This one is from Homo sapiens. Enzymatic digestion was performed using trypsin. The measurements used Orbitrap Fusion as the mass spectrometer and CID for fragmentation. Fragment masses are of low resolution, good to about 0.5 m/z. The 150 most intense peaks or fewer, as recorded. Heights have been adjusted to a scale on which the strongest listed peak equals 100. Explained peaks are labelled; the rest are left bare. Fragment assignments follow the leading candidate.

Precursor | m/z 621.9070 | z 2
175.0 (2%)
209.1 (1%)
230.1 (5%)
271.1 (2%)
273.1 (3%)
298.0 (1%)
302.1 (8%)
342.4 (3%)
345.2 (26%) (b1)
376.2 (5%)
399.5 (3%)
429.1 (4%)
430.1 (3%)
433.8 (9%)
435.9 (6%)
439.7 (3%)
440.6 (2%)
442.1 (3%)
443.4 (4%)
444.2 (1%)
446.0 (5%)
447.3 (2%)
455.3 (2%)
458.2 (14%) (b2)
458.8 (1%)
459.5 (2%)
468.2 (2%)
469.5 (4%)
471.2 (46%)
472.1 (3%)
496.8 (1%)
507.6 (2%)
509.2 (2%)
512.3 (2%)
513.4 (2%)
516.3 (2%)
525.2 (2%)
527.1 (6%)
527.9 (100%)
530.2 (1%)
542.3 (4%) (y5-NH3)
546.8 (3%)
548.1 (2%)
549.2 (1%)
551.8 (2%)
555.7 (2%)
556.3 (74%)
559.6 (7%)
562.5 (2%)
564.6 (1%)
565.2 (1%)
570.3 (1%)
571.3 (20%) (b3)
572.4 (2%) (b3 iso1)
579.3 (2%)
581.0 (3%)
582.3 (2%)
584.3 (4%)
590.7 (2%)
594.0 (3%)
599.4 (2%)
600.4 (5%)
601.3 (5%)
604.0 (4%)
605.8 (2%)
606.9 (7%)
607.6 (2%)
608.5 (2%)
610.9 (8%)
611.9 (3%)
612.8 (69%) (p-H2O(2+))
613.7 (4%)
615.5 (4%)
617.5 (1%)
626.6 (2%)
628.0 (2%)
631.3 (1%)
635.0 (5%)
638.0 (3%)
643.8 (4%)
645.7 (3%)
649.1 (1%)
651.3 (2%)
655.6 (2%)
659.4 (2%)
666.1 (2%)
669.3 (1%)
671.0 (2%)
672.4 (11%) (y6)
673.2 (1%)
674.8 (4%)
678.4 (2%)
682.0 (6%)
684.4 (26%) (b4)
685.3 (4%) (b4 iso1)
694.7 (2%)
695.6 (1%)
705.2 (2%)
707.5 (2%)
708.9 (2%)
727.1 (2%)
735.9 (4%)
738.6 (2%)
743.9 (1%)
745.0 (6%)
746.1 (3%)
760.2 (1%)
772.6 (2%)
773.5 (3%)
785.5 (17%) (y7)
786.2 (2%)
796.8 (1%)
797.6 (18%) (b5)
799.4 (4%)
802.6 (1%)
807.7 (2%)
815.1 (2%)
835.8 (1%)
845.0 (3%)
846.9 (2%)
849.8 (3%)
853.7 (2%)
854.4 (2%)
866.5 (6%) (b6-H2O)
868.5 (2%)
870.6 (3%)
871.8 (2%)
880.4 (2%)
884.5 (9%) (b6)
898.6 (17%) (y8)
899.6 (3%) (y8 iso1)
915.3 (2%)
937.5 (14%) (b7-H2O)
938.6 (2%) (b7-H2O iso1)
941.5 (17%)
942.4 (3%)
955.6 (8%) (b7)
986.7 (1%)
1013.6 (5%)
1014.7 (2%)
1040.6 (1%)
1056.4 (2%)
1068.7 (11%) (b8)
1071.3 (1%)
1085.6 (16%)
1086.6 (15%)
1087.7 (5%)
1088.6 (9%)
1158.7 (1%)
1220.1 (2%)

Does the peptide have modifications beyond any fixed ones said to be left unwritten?
Yes, the peptide bears a TMT 6/10/11-plex tag on the N-terminus.

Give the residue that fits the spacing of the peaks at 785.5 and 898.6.
With a residue mass of 113.1, leucine or isoleucine (L/I) matches the gap of 113.1.

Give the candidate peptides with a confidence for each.
(tmt)-DILILSALR - high

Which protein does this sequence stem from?
Interferon-induced protein 44-like (IFI44L, Q53G44), residues 415 to 423.